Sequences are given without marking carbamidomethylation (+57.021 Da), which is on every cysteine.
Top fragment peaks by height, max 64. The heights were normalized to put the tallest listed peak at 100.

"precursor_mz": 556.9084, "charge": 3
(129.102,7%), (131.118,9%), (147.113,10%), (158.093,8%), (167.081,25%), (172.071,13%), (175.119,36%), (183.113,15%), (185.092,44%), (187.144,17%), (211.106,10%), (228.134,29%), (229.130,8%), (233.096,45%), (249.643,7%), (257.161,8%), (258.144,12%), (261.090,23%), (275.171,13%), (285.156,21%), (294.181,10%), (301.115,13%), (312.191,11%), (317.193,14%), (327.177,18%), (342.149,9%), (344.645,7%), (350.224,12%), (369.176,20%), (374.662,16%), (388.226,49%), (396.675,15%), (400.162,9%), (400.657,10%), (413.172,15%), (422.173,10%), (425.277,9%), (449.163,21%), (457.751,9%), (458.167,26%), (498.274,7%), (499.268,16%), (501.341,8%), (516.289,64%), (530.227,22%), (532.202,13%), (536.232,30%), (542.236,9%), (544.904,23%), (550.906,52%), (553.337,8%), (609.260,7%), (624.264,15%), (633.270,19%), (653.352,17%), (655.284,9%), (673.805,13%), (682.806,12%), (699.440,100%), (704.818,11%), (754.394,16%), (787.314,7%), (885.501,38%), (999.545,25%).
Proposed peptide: EMVAMLSDTHQAAAR + a calcium ion in place of two protons (+37.947 Da) (site open)
Conf.: probable
Close rivals: none found
Organism: Caulobacter vibrioides
Assigned peaks: y1-NH3 = 158.093, y1 = 175.119, y2-NH3 = 229.130, a2 = 233.096, b2 = 261.090, y3 = 317.193, y6^2 = 327.177, b3-H2O = 342.149, y4 = 388.226, y5 = 516.289, parent-H2O^3 = 550.906, y6 = 653.352, y12^2 = 655.284, y13^2 = 704.818, y7 = 754.394

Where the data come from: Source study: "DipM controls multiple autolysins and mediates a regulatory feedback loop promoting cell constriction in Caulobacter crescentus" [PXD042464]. The specimen is from Caulobacter vibrioides. Recorded for this sample: strain: NA1000 derivative; material: cells; extract: anti-FLAG co-immunoprecipitation after formaldehyde crosslinking. Protein digestion was performed with trypsin. MS instrument: Q Exactive Plus | fragmentation: HCD.